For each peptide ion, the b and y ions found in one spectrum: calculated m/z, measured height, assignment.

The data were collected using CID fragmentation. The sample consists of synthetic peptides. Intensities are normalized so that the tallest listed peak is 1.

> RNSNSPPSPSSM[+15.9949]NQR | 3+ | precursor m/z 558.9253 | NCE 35
175.119;0.010 <y1> / 209.114;0.001 <y3(2+)> /
271.151;0.020 <b2> / 280.133;0.013 <b5(2+)> /
303.178;0.012 <y2> / 326.148;0.018 <y5(2+)> /
328.659;0.039 <b6(2+)> / 358.183;0.010 <b3> /
377.186;0.076 <b7(2+)> / 417.220;0.049 <y3> /
418.190;1.000 <y7(2+)> / 420.702;0.324 <b8(2+)> /
461.706;0.016 <y8(2+)> / 469.228;0.048 <b9(2+)> /
472.226;0.067 <b4> / 510.232;0.043 <y9(2+)> /
512.744;0.093 <b10(2+)> / 559.258;0.115 <b5> /
564.256;0.014 <y4> / 602.275;0.060 <y11(2+)> /
629.778;0.026 <b12(2+)> / 651.288;0.084 <y5> /
656.311;0.021 <b6> / 659.296;0.002 <y12(2+)> /
686.799;0.015 <b13(2+)> / 738.320;0.163 <y6> /
750.828;0.042 <b14(2+)> / 753.364;0.003 <b7> /
759.834;0.001 <y14(2+)> / 835.373;0.389 <y7> /
840.396;0.398 <b8> / 922.405;0.061 <y8> /
937.449;0.003 <b9> / 1019.457;0.066 <y9> /
1024.481;0.005 <b10> / 1111.513;0.001 <b11> /
1116.510;0.001 <y10> / 1258.548;0.001 <b12>

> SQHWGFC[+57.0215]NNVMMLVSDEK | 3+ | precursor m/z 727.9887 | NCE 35
216.098;0.001 <b2> / 270.122;0.003 <b4(2+)> /
276.155;0.044 <y2> / 289.145;0.021 <y5(2+)> /
345.687;0.016 <y6(2+)> / 353.157;0.019 <b3> /
372.167;0.017 <b6(2+)> / 391.182;0.069 <y3> /
452.182;0.019 <b7(2+)> / 476.728;0.027 <y8(2+)> /
478.214;0.191 <y4> / 509.203;0.031 <b8(2+)> /
526.262;0.027 <y9(2+)> / 539.236;0.032 <b4> /
566.225;0.166 <b9(2+)> / 577.283;0.235 <y5> /
583.283;0.031 <y10(2+)> / 596.258;0.057 <b5> /
615.759;0.726 <b10(2+)> / 640.305;0.027 <y11(2+)> /
681.279;0.238 <b11(2+)> / 690.367;0.283 <y6> /
720.320;0.040 <y12(2+)> / 743.326;0.037 <b6> /
746.800;0.053 <b12(2+)> / 793.854;0.046 <y13(2+)> /
803.342;0.134 <b13(2+)> / 821.407;0.389 <y7> /
822.365;0.155 <y14(2+)> / 852.876;0.119 <b14(2+)> /
903.357;0.033 <b7> / 915.405;0.042 <y15(2+)> /
952.448;1.000 <y8> / 953.905;0.478 <b16(2+)> /
1017.400;0.029 <b8> / 1047.963;0.024 <y17(2+)> /
1051.516;0.100 <y9> / 1131.443;0.021 <b9> /
1165.559;0.020 <y10> / 1230.511;0.036 <b10> /
1361.551;0.012 <b11> / 1439.633;0.003 <y12> /
1492.592;0.003 <b12>

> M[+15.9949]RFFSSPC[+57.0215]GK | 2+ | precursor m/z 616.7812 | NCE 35
204.134;0.064 <y2> / 304.144;0.034 <b2> /
318.145;0.003 <y6(2+)> / 343.160;0.006 <b5(2+)> /
364.165;0.043 <y3> / 391.679;0.006 <y7(2+)> /
435.202;0.366 <b7(2+)> / 451.212;0.037 <b3> /
461.218;0.237 <y4> / 465.213;0.063 <y8(2+)> /
515.218;0.037 <b8(2+)> / 543.263;0.043 <y9(2+)> /
543.728;0.043 <b9(2+)> / 548.250;0.091 <y5> /
598.281;1.000 <b4> / 635.282;0.079 <y6> /
685.313;0.068 <b5> / 772.345;0.312 <b6> /
782.350;0.074 <y7> / 869.397;0.003 <b7> /
929.419;0.116 <y8> / 1029.428;0.097 <b8> /
1085.520;0.017 <y9> / 1086.450;0.167 <b9>

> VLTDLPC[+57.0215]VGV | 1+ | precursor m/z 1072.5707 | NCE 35
429.234;0.007 <b4> / 434.207;0.011 <y4> /
531.260;1.000 <y5> / 542.318;0.045 <b5> /
639.371;0.021 <b6> / 644.344;0.084 <y6> /
759.371;0.031 <y7> / 799.402;0.067 <b7> /
860.418;0.060 <y8> / 898.470;0.836 <b8> /
955.492;0.192 <b9> / 973.502;0.013 <y9>

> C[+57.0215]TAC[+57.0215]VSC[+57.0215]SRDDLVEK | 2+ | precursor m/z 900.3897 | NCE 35
262.086;0.028 <b2> / 276.155;0.090 <y2> /
333.123;0.121 <b3> / 481.251;0.092 <y8(2+)> /
488.308;0.431 <y4> / 493.153;0.046 <b4> /
541.712;0.110 <b9(2+)> / 561.266;0.073 <y9(2+)> /
599.226;0.076 <b10(2+)> / 603.335;0.375 <y5> /
654.317;0.047 <y11(2+)> / 656.739;0.176 <b11(2+)> /
713.281;0.221 <b12(2+)> / 734.332;0.058 <y12(2+)> /
769.851;0.400 <y13(2+)> / 820.374;0.168 <y14(2+)> /
827.337;0.266 <b14(2+)> / 839.284;0.256 <b7> /
874.463;0.041 <y7> / 961.495;0.124 <y8> /
1082.418;0.119 <b9> / 1121.526;0.130 <y9> /
1197.445;0.578 <b10> / 1208.558;0.816 <y10> /
1307.626;0.183 <y11> / 1312.471;1.000 <b11> /
1425.556;0.312 <b12> / 1467.657;0.085 <y12> /
1524.624;0.896 <b13> / 1653.667;0.164 <b14>

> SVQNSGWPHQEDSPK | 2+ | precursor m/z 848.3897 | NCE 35
244.166;0.009 <y2> / 315.166;0.012 <b3> /
331.198;0.072 <y3> / 420.696;0.003 <y7(2+)> /
429.209;0.019 <b4> / 446.225;0.029 <y4> /
469.222;0.006 <y8(2+)> / 497.230;0.005 <b9(2+)> /
516.241;0.028 <b5> / 561.260;0.002 <b10(2+)> /
562.262;0.004 <y9(2+)> / 573.263;0.023 <b6> /
575.267;0.053 <y5> / 625.781;0.004 <b11(2+)> /
634.289;0.010 <y11(2+)> / 683.295;0.006 <b12(2+)> /
691.310;0.058 <y12(2+)> / 703.326;0.062 <y6> /
755.339;0.100 <y13(2+)> / 759.342;0.078 <b7> /
775.337;0.010 <b14(2+)> / 840.385;0.069 <y7> /
856.395;0.005 <b8> / 937.437;1.000 <y8> /
993.454;0.051 <b9> / 1121.512;0.056 <b10> /
1123.517;0.095 <y9> / 1180.538;0.168 <y10> /
1250.555;0.055 <b11> / 1267.570;0.083 <y11> /
1365.582;0.157 <b12> / 1381.613;0.064 <y12> /
1452.614;0.051 <b13> / 1509.672;0.006 <y13> /
1549.667;0.002 <b14>

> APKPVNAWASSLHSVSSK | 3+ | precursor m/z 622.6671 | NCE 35
234.145;0.012 <y2> / 247.160;0.006 <b5(2+)> /
254.142;0.005 <y5(2+)> / 297.192;0.065 <b3> /
304.182;0.004 <b6(2+)> / 321.177;0.047 <y3> /
322.672;0.042 <y6(2+)> / 339.700;0.016 <b7(2+)> /
379.214;0.018 <y7(2+)> / 394.245;0.018 <b4> /
420.245;0.033 <y4> / 422.730;0.028 <y8(2+)> /
432.740;0.036 <b8(2+)> / 466.246;0.086 <y9(2+)> /
468.259;0.054 <b9(2+)> / 493.313;0.034 <b5> /
501.764;0.069 <y10(2+)> / 507.277;0.121 <y5> /
511.775;0.016 <b10(2+)> / 594.804;0.076 <y11(2+)> /
607.356;0.074 <b6> / 630.323;0.020 <y12(2+)> /
644.336;0.171 <y6> / 678.393;0.089 <b7> /
680.362;0.113 <b13(2+)> / 687.344;0.051 <y13(2+)> /
723.878;0.045 <b14(2+)> / 736.878;0.040 <y14(2+)> /
757.420;0.068 <y7> / 773.412;0.070 <b15(2+)> /
785.405;1.000 <y15(2+)> / 844.452;0.084 <y8> /
849.452;0.219 <y16(2+)> / 860.444;0.038 <b17(2+)> /
864.473;0.041 <b8> / 897.979;0.017 <y17(2+)> /
931.484;0.183 <y9> / 935.510;0.039 <b9> /
1002.521;0.134 <y10> / 1022.542;0.015 <b10> /
1109.574;0.004 <b11> / 1188.601;0.017 <y11> /
1222.658;0.012 <b12> / 1259.638;0.004 <y12> /
1359.717;0.001 <b13> / 1373.681;0.006 <y13>

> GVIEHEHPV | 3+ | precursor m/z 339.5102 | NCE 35
118.086;0.003 <y1> / 157.097;0.077 <b2> /
215.139;0.014 <y2> / 241.124;0.001 <y4(2+)> /
268.645;0.007 <b5(2+)> / 270.181;0.004 <b3> /
309.653;0.008 <y5(2+)> / 333.166;0.034 <b6(2+)> /
352.198;0.001 <y3> / 374.175;0.024 <y6(2+)> /
399.224;0.001 <b4> / 401.696;0.009 <b7(2+)> /
430.717;1.000 <y7(2+)> / 450.222;0.005 <b8(2+)> /
480.251;0.003 <y8(2+)> / 536.283;0.001 <b5> /
618.299;0.002 <y5> / 747.342;0.001 <y6>